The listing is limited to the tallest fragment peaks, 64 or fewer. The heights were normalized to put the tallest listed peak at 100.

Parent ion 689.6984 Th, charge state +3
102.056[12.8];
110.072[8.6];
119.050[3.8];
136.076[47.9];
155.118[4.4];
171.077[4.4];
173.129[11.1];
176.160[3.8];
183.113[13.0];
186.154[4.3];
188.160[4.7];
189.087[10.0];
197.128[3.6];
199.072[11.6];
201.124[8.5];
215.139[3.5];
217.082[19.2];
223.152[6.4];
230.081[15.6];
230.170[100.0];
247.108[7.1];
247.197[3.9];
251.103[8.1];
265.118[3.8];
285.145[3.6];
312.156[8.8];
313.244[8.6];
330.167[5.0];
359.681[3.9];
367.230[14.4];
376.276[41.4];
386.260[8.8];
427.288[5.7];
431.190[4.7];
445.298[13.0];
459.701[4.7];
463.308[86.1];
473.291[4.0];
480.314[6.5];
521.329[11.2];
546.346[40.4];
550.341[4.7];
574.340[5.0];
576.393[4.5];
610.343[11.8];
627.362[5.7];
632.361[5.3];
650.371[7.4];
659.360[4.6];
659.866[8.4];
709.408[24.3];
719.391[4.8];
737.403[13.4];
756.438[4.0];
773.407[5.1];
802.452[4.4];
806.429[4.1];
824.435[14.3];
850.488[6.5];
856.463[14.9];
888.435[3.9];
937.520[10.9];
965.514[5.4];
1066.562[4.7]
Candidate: LSEYK[+229.1629]SELDYM[+15.9949]SK[+229.1629]
Probability correct: 99%
Runners-up: nothing close
PTMs: a TMT 6/10/11-plex tag on K5, oxidation on M11 and a TMT 6/10/11-plex tag on K13
Elemental formula: C86[13C]8H149N17[15N]2O30S
Bonds covered: 10 of 12
Protein match: Titin (Ttn, A2ASS6)
Position in protein: 34004-34016
Residues whose order the peaks leave open: L1-S2, Y4-K5
Assigned peaks: 230.170 = cleaved tag, 463.308 = y2, 136.076 = imm. Y, 376.276 = y1, 546.346 = y3-CH4SO, 709.408 = y4-CH4SO, 824.435 = y5-CH4SO, 737.403 = int(SEYK[+229.1629]), 445.298 = y2-H2O, 183.113 = b2-H2O, 102.056 = imm. E, 610.343 = y3, 173.129 = a2, 937.520 = b6, 312.156 = b3-H2O, 201.124 = b2, 650.371 = int(EYK[+229.1629]), 850.488 = b5, 223.152 = y2-H2O 2+, 632.361 = int(EYK[+229.1629]-H2O), 773.407 = y4, 330.167 = b3, 574.340 = int(K[+229.1629]SE), 1066.562 = b7, 888.435 = y5

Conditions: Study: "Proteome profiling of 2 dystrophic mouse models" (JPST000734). Sample source (organism): Mus musculus. Sample conditions: strain: C57BL/6 background; material: tibialis anterior muscle; health: mixed: healthy and Duchenne muscular dystrophy models; time: 16 weeks of age; multiplexed genotypes: wild type, mdx, mdx52 (3 mice each); fraction: IEF fraction 59. The peptides come from proteins digested with trypsin. Instrument: Q Exactive; fragmentation: HCD.